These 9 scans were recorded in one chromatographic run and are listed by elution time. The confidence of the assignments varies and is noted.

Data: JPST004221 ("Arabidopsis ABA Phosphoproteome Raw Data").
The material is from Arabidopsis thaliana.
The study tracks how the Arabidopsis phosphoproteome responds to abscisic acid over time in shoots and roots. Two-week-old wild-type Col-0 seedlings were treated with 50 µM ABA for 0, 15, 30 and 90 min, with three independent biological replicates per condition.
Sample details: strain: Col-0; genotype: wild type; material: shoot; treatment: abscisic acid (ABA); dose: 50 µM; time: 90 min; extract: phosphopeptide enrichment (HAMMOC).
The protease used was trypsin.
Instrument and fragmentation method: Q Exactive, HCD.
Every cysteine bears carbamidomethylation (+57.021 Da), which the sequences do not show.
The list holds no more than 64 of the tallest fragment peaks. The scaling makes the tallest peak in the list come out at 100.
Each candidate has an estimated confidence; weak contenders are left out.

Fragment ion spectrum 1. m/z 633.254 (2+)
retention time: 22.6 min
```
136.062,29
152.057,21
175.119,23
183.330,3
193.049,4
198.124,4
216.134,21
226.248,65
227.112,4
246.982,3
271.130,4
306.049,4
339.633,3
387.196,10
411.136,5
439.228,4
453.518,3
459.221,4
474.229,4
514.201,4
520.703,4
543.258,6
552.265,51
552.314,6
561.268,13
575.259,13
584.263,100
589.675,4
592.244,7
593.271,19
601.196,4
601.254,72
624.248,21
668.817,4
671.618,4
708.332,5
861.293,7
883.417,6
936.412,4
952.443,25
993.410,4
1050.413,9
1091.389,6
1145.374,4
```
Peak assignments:
  175.119 y1 +R
  387.196 y3 +PD
  474.229 y4 +S
  708.332 y6 +SF
  411.136 b3 +SRS(+79.97)
  1091.389 b9
  227.112 b2-NH3
  861.293 b7-H2O
  993.410 b9-H3PO4
  584.263 parent-H3PO4^2
  601.254 parent-CH4SO^2
  624.248 parent-H2O^2
Ranked matches:
1. SRS(+79.97)M(+15.99)SFSPDR 0.75
2. S(+79.97)RSM(+15.99)SFSPDR 0.20
Positional isomers that this scan does not fully resolve.
Precursor neutral mass: 1264.493 Da

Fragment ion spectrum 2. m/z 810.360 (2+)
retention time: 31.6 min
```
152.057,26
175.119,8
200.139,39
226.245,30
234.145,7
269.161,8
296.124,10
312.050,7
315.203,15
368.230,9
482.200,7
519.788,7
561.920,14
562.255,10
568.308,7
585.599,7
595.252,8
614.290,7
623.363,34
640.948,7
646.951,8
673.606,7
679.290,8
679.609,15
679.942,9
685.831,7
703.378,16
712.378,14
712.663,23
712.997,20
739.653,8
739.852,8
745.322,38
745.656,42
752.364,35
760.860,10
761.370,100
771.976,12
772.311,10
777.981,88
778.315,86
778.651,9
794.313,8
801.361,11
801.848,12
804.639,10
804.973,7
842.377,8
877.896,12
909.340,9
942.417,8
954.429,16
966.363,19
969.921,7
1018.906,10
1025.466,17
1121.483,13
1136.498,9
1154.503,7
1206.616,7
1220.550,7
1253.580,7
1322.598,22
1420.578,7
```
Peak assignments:
  315.203 y3 +PAK
  482.200 y4 +S(+79.97)
  954.429 y9
  1025.466 y10 +A
  1154.503 y11 +E
  1253.580 y12 +V
  1420.578 y13 +S(+79.97)
  200.139 b2 +AK
  595.252 b5 +S(+79.97)VE
  1136.498 y11-H2O
  1322.598 y13-H3PO4
  269.161 b3-H3PO4
  368.230 b4-H3PO4
  568.308 b6-H3PO4
  1121.483 b11-NH3
  761.370 parent-H3PO4^2
  801.848 parent-NH3^2
Ranked matches:
1. AKS(+79.97)VEAGSNLTS(+79.97)PAK 0.95
Theoretical neutral mass: 1618.7005 Da
Explained intensity: 28%
Precursor neutral mass: 1618.705 Da

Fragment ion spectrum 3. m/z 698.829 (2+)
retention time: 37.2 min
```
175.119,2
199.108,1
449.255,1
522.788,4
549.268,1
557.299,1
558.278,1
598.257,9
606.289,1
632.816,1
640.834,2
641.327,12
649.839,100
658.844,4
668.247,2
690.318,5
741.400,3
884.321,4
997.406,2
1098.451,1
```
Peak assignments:
  175.119 y1 +R
  741.400 y6
  449.255 y7^2 +R
  522.788 y8^2 +F
  606.289 y9^2 +S(+79.97)
  557.299 y9-H3PO4^2
  558.278 b5-H3PO4
  649.839 parent-H3PO4^2
  690.318 parent-NH3^2
Ranked matches:
1. NAS(+79.97)FRPNIQNR 0.99
Theoretical neutral mass: 1395.6409 Da
Explained intensity: 75%
Precursor neutral mass: 1395.643 Da

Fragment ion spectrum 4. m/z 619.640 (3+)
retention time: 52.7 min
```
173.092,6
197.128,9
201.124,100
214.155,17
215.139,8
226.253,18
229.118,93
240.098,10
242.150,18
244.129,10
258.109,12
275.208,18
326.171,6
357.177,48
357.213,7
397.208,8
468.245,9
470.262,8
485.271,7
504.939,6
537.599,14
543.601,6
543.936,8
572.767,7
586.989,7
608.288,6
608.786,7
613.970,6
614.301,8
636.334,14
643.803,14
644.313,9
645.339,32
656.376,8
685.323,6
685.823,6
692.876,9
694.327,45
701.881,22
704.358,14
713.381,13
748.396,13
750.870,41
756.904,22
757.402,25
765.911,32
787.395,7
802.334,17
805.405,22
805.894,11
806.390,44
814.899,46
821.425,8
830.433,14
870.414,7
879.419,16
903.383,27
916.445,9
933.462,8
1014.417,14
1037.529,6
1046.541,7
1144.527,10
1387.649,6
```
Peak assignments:
  275.208 y2 +KK
  802.334 y7
  903.383 y8 +T
  1144.527 y10 +LQ
  572.767 y10^2
  608.288 y11^2 +A
  643.803 y12^2 +A
  1387.649 y13 +T
  694.327 y13^2
  750.870 y14^2 +I
  814.899 y15^2 +Q
  543.601 y15^3
  879.419 y16^2 +E
  229.118 b2 +VE
  357.177 b3 +Q
  470.262 b4 +I
  713.381 b7 +TAA
  704.358 y7-H3PO4
  805.405 y8-H3PO4
  933.462 y9-H3PO4
  1014.417 y9-NH3
  1046.541 y10-H3PO4
  645.339 y13-H3PO4^2
  685.323 y13-H2O^2
  701.881 y14-H3PO4^2
  765.911 y15-H3PO4^2
  805.894 y15-H2O^2
  806.390 y15-NH3^2
  830.433 y16-H3PO4^2
  870.414 y16-H2O^2
  201.124 a2
  613.970 parent-NH3^3
  173.092 internal TA
  197.128 internal IT-H2O
  214.155 internal QI-CO
  215.139 internal IT
  240.098 internal EQ-H2O
  242.150 internal QI
  244.129 internal DK
  258.109 internal EQ
  357.213 internal ITAA
  543.936 y15^3 13C
  608.786 y11^2 13C
  614.301 parent-NH3^3 13C
  685.823 y13-H2O^2 13C
Ranked matches:
1. VEQITAALQTGTS(+79.97)SDKK 0.45
2. VEQITAALQTGTSS(+79.97)DKK 0.40
3. VEQITAALQTGT(+79.97)SSDKK 0.10
Positional isomers that this scan does not fully resolve.
Precursor neutral mass: 1855.898 Da

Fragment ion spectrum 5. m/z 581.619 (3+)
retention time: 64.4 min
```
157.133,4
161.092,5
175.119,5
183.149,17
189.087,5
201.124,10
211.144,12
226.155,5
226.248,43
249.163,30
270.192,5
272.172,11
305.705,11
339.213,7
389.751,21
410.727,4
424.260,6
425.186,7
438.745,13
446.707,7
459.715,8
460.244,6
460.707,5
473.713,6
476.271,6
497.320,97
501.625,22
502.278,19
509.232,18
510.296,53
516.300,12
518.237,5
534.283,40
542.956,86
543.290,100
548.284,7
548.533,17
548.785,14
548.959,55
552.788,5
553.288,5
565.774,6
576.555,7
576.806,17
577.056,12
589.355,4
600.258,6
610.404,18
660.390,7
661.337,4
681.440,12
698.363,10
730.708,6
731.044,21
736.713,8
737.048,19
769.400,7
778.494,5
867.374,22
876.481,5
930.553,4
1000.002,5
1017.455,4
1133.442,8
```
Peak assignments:
  175.119 y1 +R
  272.172 y2 +P
  497.320 y4 +PK
  249.163 y4^2
  610.404 y5 +L
  305.705 y5^2
  681.440 y6 +A
  778.494 y7 +P
  389.751 y7^2
  270.192 b2 +RL
  600.258 b4 +S(+79.97)Y
  1133.442 b9
  424.260 y8-H3PO4^2
  339.213 b3-H3PO4
  502.278 b4-H3PO4
  867.374 b7-H3PO4
  518.237 b9-H3PO4^2
  548.959 parent-H3PO4^3
Ranked matches:
1. RLS(+79.97)YPTS(+79.97)PALPKPR 0.95
Theoretical neutral mass: 1741.8318 Da
Explained intensity: 33%
Precursor neutral mass: 1741.835 Da

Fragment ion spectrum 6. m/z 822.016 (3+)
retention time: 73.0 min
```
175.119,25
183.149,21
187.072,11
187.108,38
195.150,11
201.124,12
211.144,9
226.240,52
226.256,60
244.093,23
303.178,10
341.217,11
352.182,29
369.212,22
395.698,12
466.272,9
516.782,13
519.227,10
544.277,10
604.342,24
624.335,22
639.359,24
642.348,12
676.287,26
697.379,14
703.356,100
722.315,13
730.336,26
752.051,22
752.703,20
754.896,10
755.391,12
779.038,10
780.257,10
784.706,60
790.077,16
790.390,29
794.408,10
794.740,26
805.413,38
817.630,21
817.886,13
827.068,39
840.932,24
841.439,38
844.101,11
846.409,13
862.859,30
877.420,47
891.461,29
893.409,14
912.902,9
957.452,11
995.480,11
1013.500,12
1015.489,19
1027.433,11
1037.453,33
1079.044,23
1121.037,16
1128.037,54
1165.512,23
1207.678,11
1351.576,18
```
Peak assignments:
  175.119 y1 +R
  303.178 y2 +Q
  703.356 y6
  352.182 y6^2
  790.390 y7 +S
  395.698 y7^2
  877.420 y8 +S
  1037.453 y9 +C
  519.227 y9^2
  1165.512 y11 +GA
  1351.576 y13 +GE
  676.287 y13^2
  862.859 y17^2
  187.108 b2 +SV
  639.359 y6-CH4SO
  369.212 b4-H2O
  642.348 b7-H3PO4
  722.315 b7-H2O
  1015.489 b11-H3PO4
  244.093 internal GEG
Ranked matches:
1. SVSLS(+79.97)SVGCGVGEGACSSPGM(+15.99)VQR 0.45
2. SVS(+79.97)LSSVGCGVGEGACSSPGM(+15.99)VQR 0.30
3. SVSLSS(+79.97)VGCGVGEGACSSPGM(+15.99)VQR 0.10
Positional isomers that this scan does not fully resolve.
Precursor neutral mass: 2463.026 Da

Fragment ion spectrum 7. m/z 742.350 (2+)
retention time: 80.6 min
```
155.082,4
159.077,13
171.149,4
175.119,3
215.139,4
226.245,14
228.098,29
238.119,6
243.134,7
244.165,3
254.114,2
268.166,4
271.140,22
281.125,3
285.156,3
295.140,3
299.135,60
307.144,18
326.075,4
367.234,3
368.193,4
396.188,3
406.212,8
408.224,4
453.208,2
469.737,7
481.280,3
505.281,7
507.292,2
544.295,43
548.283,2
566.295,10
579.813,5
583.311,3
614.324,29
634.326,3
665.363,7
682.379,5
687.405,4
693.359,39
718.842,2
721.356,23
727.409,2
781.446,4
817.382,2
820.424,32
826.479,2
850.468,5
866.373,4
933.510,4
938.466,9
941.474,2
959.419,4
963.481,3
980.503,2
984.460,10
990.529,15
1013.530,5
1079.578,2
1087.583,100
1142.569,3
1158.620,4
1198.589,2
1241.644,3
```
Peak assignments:
  307.144 y2 +CK
  406.212 y3 +V
  505.281 y4 +V
  634.326 y5 +E
  721.356 y6 +S
  820.424 y7 +V
  933.510 y8 +I
  990.529 y9 +G
  1087.583 y10 +P
  544.295 y10^2
  1158.620 y11 +A
  579.813 y11^2
  159.077 b2 +SA
  326.075 b3 +S(+79.97)
  614.324 y12-H3PO4^2
  228.098 b3-H3PO4
  299.135 b4-H3PO4
  396.188 b5-H3PO4
  453.208 b6-H3PO4
  566.295 b7-H3PO4
  665.363 b8-H3PO4
  980.503 b11-H3PO4
  1079.578 b12-H3PO4
  693.359 parent-H3PO4^2
  155.082 internal PG
  268.166 internal PGI
  367.234 internal PGIV
  583.311 internal PGIVSE
Ranked matches:
1. SAS(+79.97)APGIVSEVVCK 0.98
Theoretical neutral mass: 1482.6789 Da
Explained intensity: 74%
Precursor neutral mass: 1482.685 Da

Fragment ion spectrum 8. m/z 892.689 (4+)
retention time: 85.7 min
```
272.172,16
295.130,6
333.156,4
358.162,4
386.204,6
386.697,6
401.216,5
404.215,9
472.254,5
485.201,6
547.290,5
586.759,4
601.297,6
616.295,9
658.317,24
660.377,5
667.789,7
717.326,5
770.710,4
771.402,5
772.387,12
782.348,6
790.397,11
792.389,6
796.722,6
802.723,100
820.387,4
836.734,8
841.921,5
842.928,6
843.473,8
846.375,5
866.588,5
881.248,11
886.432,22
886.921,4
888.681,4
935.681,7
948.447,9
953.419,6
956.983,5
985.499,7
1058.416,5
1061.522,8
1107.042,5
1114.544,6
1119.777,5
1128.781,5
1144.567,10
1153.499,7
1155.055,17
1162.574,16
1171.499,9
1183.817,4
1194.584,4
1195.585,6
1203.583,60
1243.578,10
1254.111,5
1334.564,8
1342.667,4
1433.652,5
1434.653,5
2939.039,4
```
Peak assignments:
  404.215 y6^2
  792.389 y14^2
  841.921 y15^2 +V
  1155.055 y21^2
  1203.583 y22^2 +P
  802.723 y22^3
  1254.111 y23^2 +T
  616.295 b7
  820.387 b9 +GF
  948.447 b10 +Q
  1061.522 b11 +L
  1162.574 b12 +T
  1194.584 y22-H2O^2
  485.201 b6-H2O
  1144.567 b12-H2O
  333.156 internal GFQ
Ranked matches:
1. DGSGSVLGFQLTPPGDQQTVSTSTGEITHHEEKK 0.90
Theoretical neutral mass: 3566.7125 Da
Explained intensity: 45%
Precursor neutral mass: 3566.727 Da

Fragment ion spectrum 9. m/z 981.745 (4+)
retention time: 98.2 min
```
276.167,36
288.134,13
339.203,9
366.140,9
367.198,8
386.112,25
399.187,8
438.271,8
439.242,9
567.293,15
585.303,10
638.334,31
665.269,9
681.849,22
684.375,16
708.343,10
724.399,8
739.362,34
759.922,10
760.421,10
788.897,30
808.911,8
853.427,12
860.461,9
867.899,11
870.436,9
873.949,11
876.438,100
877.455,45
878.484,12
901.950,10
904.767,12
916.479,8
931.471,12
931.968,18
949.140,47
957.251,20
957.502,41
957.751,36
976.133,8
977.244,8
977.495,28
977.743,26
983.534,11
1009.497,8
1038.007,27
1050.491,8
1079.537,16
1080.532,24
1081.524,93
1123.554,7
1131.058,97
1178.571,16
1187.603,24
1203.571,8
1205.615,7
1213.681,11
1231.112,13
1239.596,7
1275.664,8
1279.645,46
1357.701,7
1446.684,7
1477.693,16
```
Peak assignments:
  276.167 y2 +TR
  1081.524 y11
  1178.571 y12 +P
  1203.571 y22^2
  1213.681 b12
  724.399 b14^2 +PH
  759.922 b15^2 +A
  860.461 b24^3
  977.495 b27^3 +S(+79.97)PS
  931.471 y18-H3PO4^2
  957.251 parent-H3PO4^4
  977.244 parent-H2O^4
  760.421 b15^2 13C
  931.968 y18-H3PO4^2 13C
  957.502 parent-H3PO4^4 13C
  957.751 parent-H3PO4^4 13C2
Ranked matches:
1. LSGTSIKPTTLNPHAAEFVPFTLRS(+79.97)PSSGGTSTLDTR 0.75
2. LSGTSIKPTTLNPHAAEFVPFT(+79.97)LRSPSSGGTSTLDTR 0.10
Positional isomers that this scan does not fully resolve.
Precursor neutral mass: 3922.951 Da